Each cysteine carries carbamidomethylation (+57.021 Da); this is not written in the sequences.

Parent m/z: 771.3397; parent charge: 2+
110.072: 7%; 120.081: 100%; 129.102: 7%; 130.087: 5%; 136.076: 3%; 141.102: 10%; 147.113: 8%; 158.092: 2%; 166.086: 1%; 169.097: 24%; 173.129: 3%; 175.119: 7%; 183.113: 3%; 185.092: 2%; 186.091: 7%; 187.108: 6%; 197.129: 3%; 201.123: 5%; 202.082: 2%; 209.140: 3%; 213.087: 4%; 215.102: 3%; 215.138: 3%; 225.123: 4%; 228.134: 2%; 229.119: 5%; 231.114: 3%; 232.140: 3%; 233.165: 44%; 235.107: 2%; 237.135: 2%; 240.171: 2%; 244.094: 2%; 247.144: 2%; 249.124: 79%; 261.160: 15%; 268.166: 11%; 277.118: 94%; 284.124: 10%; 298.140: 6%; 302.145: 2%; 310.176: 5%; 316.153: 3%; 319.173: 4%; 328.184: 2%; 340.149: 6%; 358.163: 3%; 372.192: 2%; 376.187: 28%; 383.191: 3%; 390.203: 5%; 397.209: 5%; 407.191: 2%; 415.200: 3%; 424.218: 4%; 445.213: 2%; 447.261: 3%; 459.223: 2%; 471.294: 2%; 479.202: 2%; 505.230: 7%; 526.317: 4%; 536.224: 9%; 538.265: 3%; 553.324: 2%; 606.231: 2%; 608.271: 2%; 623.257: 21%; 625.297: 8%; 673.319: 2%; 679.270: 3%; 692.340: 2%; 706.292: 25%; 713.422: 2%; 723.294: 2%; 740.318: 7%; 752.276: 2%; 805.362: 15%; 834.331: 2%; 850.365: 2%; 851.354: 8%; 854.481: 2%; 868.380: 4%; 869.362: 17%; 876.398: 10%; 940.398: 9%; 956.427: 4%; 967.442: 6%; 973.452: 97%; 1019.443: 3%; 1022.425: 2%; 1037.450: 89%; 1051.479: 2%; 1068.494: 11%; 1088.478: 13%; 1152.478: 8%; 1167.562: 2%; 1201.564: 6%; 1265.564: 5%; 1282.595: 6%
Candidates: {"FELDPAVM[Oxidation]SGCSGR": 0.99}
PTMs: oxidation on M8
Chemical formula: C63H100N18O23S2
Precursor mass error: -0.1 ppm
Intensity explained: 73%
Bonds covered: 11 of 13
Neutral mass: 1540.665 Da
Ion assignments: 120.08: imm F, 141.10: internal-PA-CO, 158.09: y1-NH3, 169.10: internal-PA, 175.12: y1, 185.09: internal-DP-CO, 201.12: internal-LD-CO, 213.09: internal-DP, 229.12: internal-LD, 232.14: y2, 249.12: a2, 268.17: internal-PAV, 277.12: b2, 284.12: internal-DPA, 302.15: y3-NH3, 319.17: y3, 340.15: internal-ELD-H2O, 358.16: internal-ELD, 372.19: b3-H2O, 383.19: internal-DPAV, 390.20: b3, 397.21: internal-LDPA, 415.20: internal-PAVM[Oxidation], 479.20: y4, 505.23: b4, 536.22: y5, 606.23: y6-NH3, 623.26: y6, 673.32: b6, 706.29: y7-CH4SO, 752.28: y7-H2O, 805.36: y8-CH4SO, 851.35: y8-H2O, 869.36: y8, 876.40: y9-CH4SO, 940.40: y9, 973.45: y10-CH4SO, 1019.44: y10-H2O, 1037.45: y10, 1088.48: y11-CH4SO, 1152.48: y11, 1201.56: y12-CH4SO, 1265.56: y12

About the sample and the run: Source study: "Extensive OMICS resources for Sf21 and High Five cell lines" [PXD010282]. Organisms in this study: Spodoptera frugiperda and Trichoplusia ni. The protease used was trypsin. The software merged each recognised isotope cluster into one peak at charge 1.